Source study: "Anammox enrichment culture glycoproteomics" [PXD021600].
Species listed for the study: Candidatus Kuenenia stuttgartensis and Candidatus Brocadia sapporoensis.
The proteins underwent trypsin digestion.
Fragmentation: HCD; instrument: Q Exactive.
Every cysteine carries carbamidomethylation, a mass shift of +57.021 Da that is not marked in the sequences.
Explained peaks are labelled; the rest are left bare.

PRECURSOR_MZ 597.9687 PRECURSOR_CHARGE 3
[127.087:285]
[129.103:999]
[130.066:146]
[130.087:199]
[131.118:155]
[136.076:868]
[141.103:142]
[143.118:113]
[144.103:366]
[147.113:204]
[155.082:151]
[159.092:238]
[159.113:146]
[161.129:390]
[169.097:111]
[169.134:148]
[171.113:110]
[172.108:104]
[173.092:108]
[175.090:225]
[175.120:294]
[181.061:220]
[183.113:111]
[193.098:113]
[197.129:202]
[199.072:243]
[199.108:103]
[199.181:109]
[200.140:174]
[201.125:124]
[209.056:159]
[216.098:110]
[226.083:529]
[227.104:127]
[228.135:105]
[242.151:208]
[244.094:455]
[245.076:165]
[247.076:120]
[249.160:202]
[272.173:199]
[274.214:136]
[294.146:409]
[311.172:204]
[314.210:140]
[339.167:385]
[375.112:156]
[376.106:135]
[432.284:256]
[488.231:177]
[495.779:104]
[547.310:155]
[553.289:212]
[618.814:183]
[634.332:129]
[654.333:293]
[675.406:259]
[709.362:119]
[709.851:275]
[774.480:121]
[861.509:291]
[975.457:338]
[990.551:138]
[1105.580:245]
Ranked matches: unidentified
Precursor neutral mass: 1790.884 Da